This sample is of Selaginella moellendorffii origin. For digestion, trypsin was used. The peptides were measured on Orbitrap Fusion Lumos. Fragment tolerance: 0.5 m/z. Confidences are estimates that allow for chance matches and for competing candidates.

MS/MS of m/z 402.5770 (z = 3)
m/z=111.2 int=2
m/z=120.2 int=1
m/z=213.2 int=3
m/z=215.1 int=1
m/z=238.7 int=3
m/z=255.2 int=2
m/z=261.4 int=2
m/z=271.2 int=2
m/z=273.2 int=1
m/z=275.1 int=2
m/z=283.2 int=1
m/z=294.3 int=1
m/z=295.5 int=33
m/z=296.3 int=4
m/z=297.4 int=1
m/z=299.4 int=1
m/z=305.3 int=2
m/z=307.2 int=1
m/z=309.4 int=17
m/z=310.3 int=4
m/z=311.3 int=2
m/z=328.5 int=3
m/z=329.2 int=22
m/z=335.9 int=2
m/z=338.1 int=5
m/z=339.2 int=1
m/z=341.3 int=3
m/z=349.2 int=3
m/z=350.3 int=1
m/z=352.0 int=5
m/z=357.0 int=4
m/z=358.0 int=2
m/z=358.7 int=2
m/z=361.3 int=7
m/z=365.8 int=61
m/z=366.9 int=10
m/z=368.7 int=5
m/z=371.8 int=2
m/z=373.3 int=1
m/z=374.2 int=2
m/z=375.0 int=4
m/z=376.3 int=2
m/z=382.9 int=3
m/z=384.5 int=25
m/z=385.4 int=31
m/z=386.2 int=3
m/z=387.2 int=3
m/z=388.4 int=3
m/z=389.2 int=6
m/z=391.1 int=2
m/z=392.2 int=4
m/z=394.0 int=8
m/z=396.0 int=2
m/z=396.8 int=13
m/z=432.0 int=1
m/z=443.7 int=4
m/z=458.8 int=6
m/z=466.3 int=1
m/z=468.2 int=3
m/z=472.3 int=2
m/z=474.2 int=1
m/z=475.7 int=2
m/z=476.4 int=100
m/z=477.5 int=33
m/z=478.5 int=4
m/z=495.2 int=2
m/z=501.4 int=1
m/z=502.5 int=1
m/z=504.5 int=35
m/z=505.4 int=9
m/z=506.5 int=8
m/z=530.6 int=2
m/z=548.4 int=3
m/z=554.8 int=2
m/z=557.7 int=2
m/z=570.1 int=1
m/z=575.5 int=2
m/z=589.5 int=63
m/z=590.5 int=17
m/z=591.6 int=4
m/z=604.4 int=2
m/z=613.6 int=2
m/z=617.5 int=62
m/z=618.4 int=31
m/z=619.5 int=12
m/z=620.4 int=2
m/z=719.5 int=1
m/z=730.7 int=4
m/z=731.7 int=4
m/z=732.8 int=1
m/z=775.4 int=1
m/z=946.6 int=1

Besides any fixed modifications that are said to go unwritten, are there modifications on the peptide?
No modification to report.

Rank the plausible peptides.
KLDFLISELK
Conf.: very strong

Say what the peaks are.
476.4 y4
589.5 y5
617.5 b5
365.8 b6++
504.5 b4
295.5 y5++
477.5 y4 isotope
618.4 b5 isotope
590.5 y5 isotope
309.4 b5++
396.8 parent-H2O+++
505.4 b4 isotope
352.0 y6++
238.7 y4++

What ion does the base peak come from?
m/z 476.4: y4, the last 4 residues (SELK), charge 1+.

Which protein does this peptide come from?
phosphoenolpyruvate carboxylase (SELMODRAFT_148941, D8RQ18), residues 557 to 566.